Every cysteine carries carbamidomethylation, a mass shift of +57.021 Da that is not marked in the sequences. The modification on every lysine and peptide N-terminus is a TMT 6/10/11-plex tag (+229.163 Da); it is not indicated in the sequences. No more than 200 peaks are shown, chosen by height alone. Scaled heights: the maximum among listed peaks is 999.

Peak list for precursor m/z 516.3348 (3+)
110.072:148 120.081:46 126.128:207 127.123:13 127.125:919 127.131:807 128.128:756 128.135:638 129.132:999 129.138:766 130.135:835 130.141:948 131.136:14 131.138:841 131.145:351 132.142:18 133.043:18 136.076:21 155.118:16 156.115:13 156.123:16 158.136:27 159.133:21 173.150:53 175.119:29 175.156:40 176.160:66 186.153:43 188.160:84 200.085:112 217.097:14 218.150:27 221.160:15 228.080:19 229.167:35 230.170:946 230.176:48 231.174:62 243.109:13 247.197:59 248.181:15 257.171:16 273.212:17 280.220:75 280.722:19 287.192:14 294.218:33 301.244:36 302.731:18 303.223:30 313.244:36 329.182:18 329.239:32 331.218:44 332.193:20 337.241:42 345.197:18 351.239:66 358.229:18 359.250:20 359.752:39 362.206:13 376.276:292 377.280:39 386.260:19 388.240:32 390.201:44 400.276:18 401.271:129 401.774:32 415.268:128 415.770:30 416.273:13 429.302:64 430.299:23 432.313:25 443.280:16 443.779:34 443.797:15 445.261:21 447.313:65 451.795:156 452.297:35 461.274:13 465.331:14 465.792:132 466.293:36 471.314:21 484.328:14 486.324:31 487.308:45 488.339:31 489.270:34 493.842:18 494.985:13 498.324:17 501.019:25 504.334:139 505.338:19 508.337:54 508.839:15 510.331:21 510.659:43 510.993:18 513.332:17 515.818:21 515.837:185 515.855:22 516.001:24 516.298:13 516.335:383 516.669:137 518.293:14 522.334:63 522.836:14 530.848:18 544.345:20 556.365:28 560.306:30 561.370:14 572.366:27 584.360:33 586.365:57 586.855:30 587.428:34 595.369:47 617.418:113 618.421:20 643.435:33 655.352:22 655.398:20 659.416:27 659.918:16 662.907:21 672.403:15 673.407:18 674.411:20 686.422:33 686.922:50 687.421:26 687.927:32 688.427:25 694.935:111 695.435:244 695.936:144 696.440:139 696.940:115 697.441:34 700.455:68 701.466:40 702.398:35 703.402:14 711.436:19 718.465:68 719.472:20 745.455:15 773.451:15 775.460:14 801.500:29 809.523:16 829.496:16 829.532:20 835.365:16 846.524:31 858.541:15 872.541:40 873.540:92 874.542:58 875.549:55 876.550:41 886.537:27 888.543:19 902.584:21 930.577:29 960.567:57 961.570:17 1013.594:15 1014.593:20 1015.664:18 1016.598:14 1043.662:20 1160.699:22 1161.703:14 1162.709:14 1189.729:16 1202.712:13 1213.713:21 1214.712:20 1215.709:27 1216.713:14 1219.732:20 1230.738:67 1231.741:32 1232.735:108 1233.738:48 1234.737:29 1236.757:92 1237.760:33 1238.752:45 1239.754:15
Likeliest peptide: KNQTLQK 0.99
Share of listed intensity explained: 68%
Backbone bonds with an ion: 6 of 6
Peak identities: 126.128 [reporter] | 127.123 [reporter] | 127.125 [reporter] | 127.131 [reporter] | 128.128 [reporter] | 128.135 [reporter] | 129.132 [reporter] | 129.138 [reporter] | 130.135 [reporter] | 130.141 [reporter] | 131.136 [reporter] | 131.138 [reporter] | 131.145 [reporter] | 132.142 [reporter isotope] | 230.170 [cleaved tag] | 231.174 [cleaved tag isotope] | 294.218 [b1++] | 351.239 [b2++] | 359.250 [y1-NH3] | 376.276 [y1] | 377.280 [y1 isotope] | 415.268 [b3++] | 415.770 [b3++ isotope] | 416.273 [b3++ 2nd isotope] | 465.792 [b4++] | 466.293 [b4++ isotope] | 486.324 [y2-H2O] | 487.308 [y2-NH3] | 504.334 [y2] | 505.338 [y2 isotope] | 510.331 [prec-H2O+++] | 510.659 [prec-NH3+++] | 510.993 [prec-NH3+++ isotope] | 513.332 [b5-H2O++] | 516.335 [prec+++] | 516.669 [prec+++ isotope] | 522.334 [b5++] | 522.836 [b5++ isotope] | 586.365 [b6++] | 587.428 [b1] | 617.418 [y3] | 618.421 [y3 isotope] | 700.455 [y4-H2O] | 718.465 [y4] | 719.472 [y4 isotope] | 829.496 [y5-NH3] | 829.532 [b3] | 846.524 [y5] | 902.584 [a4] | 930.577 [b4] | 960.567 [y6] | 961.570 [y6 isotope] | 1015.664 [a5] | 1043.662 [b5]

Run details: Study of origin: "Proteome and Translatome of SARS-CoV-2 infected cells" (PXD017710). Organism: Homo sapiens. Sample conditions: run type: fraction series; material: cells; fraction: 7. The enzyme used for digestion was trypsin. The instrument was Q Exactive HF, and the fragmentation method was HCD.